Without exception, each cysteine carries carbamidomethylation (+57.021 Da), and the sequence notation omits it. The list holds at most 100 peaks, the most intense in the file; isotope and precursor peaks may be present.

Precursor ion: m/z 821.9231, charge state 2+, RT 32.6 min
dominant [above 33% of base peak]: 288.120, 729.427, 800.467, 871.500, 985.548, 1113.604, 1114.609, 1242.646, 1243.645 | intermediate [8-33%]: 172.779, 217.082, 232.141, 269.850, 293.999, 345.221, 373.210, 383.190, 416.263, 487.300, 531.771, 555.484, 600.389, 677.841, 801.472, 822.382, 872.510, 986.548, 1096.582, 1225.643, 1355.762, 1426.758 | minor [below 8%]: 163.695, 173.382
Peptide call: SEALEQNAAQ[+0.9840]IAAIGR [99%]
Mods: deamidation on Q10
Molecular formula: C68H115N21O26
Precursor mass error: -0.3 ppm
Intensity explained: 86%
Backbone bonds with an ion: 13 of 15
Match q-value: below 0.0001
Measured neutral mass: 1641.832 Da
Marked peaks: y2 +GR = 232.141; y3 +I = 345.221; y4 +A = 416.263; y5 +A = 487.300; y6 +I = 600.389; y7 +Q[+0.9840] = 729.427; y8 +A = 800.467; y9 +A = 871.500; y10 +N = 985.548; y11 +Q = 1113.604; y12 +E = 1242.646; y14 +AL = 1426.758; b2 +SE = 217.082; b3 +A = 288.120; y11-NH3 = 1096.582; b4-H2O = 383.190; y8 M+1 = 801.472; y9 M+1 = 872.510; y10 M+1 = 986.548; y11 M+1 = 1114.609; y12 M+1 = 1243.645

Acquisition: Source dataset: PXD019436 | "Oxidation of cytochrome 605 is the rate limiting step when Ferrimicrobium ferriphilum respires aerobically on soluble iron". Origin (species): Ferrimicrobium acidiphilum DSM 19497. Sample conditions: strain: DSM 19497; material: cells. Digestion of the proteins employed trypsin. These are HCD spectra acquired on Orbitrap Fusion.